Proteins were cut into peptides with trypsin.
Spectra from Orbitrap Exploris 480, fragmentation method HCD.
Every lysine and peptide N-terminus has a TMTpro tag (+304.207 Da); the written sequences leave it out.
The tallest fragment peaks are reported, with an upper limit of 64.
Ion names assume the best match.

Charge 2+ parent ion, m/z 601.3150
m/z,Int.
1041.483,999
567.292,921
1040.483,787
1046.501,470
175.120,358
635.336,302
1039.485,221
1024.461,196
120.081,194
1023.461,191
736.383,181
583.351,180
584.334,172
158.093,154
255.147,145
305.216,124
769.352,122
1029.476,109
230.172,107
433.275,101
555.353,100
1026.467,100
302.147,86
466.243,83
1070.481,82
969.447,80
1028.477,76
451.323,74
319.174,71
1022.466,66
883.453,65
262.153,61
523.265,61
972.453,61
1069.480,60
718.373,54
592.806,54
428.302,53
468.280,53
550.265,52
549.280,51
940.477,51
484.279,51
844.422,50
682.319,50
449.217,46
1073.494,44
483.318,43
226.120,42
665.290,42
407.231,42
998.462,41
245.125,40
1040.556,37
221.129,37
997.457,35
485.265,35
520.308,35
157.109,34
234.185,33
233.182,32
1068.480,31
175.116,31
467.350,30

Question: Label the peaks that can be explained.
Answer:
y1 +R	175.12
y2 +S	262.15
y3 +G	319.17
y4 +F	466.24
y5 +T	567.29
y6 +D	682.32
y7 +S	769.35
b1 +Q	433.28
b2 +S	520.31
b3 +D	635.34
b4 +T	736.38
b5 +F	883.45
b6 +G	940.48
y1-H2O	157.11
y1-NH3	158.09
y2-NH3	245.13
y3-NH3	302.15
y4-NH3	449.22
y5-H2O	549.28
y5-NH3	550.27
y6-NH3	665.29
b4-H2O	718.37
parent-NH3^2	592.81
imm. F	120.08
tag ion	305.22

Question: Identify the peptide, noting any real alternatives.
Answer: QSDTFGSR
Conf.: 99%

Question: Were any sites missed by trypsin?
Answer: Count: 0.

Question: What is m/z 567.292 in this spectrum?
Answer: m/z 567.292 is due to y5, that is, the last 5 residues (TFGSR), charge 1+.